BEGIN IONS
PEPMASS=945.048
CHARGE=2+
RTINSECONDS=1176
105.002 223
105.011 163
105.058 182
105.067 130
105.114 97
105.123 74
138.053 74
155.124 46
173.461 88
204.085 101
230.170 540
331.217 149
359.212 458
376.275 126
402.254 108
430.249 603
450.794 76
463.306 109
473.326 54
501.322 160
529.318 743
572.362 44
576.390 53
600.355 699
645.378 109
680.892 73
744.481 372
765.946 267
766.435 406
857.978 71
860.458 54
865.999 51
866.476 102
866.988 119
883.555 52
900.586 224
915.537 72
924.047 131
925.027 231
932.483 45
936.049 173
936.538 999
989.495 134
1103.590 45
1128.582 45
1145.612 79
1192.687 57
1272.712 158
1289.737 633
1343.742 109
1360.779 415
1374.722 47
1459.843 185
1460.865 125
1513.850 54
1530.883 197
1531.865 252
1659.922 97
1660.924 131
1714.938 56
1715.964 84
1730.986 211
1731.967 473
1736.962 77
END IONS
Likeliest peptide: [+229.1629]-EAVAPYERPALSK[+229.1629]
Match confidence: 0.99
Monoisotopic mass: 1888.0824 Da; Explained intensity: 65%; Bonds covered: 10 of 12; Order not shown by the fragments: Y6-E7, P9-A10
Annotation: 230.170 = whole tag; 331.217 = a1; 359.212 = b1; 376.275 = y1; 402.254 = a2; 430.249 = b2; 450.794 = y6^2; 463.306 = y2; 501.322 = a3; 529.318 = b3; 572.362 = a4; 576.390 = y3; 600.355 = b4; 645.378 = y9^2; 680.892 = y10^2; 744.481 = y5; 765.946 = y12^2; 883.555 = y6-17; 900.586 = y6; 936.049 = p-18^2; 936.538 = p-17^2; 1128.582 = b8-17; 1145.612 = b8; 1192.687 = y8; 1272.712 = y9-17; 1289.737 = y9; 1343.742 = y10-17; 1360.779 = y10; 1459.843 = y11; 1530.883 = y12

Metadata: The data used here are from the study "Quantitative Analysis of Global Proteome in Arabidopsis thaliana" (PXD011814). The sample was prepared from Arabidopsis thaliana. The sample: material: seedling. The enzyme used for digestion was trypsin. Spectra from Q Exactive, fragmentation method HCD.